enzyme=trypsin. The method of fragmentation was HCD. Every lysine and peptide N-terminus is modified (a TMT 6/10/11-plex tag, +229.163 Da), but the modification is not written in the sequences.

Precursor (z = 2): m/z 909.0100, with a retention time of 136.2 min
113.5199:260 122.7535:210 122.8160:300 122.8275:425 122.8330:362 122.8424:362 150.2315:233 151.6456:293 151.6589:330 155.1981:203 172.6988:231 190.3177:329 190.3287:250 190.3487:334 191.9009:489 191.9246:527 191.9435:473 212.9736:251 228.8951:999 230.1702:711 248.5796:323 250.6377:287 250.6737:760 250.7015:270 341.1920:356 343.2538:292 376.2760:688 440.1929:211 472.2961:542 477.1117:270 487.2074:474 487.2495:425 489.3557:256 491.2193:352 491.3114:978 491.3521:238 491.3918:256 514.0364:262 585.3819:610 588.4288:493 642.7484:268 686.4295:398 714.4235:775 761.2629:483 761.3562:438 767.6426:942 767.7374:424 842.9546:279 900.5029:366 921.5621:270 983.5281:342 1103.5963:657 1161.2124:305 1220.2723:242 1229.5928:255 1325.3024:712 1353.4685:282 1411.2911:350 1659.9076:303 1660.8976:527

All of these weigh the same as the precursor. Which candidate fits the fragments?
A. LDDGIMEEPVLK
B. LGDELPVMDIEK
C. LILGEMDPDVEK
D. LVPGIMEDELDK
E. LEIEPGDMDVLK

Answer: E

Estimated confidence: 99%
Fragment assignments: 714.4235 b4 | 230.1702 tag ion | 376.2760 y1 | 1103.5963 y8 | 585.3819 b3 | 472.2961 b2 | 588.4288 y3 | 686.4295 y4-NH3 | 900.5029 p-NH3++ | 983.5281 b7 | 343.2538 b1 | 489.3557 y2 | 1229.5928 b9